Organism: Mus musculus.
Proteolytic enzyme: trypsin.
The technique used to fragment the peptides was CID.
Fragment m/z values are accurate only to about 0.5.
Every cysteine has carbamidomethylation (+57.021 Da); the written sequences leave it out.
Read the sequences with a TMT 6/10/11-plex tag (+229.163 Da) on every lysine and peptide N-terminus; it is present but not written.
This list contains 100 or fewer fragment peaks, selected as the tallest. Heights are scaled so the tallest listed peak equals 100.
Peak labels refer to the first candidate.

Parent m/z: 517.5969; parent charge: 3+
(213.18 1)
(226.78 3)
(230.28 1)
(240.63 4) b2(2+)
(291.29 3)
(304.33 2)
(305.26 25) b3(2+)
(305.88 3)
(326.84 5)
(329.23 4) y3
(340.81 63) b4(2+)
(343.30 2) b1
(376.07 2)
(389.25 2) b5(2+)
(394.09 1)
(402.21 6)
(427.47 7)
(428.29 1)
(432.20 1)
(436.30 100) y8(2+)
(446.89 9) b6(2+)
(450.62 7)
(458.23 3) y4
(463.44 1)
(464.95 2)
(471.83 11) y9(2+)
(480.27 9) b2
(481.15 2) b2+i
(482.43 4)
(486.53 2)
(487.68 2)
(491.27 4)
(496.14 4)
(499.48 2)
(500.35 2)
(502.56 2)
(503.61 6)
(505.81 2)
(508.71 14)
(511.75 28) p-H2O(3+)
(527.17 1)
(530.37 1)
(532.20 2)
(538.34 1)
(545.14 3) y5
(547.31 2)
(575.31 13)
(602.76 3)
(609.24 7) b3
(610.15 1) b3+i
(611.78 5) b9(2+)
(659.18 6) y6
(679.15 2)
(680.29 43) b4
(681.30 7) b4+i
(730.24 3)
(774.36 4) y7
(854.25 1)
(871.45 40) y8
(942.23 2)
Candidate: LHEAPDNSEGPR
P(correct): 0.99
Mods: only the fixed ones; Molecular formula: C62[13C]4H104N19[15N]O23; Theoretical neutral mass: 1549.7688 Da; Error: +0.1 ppm; Share of listed intensity explained: 76%; Bond coverage: 9 of 11; Protein's organism: Mus musculus; Measured neutral mass: 1549.769 Da; Stretches of unproven order: G10-R12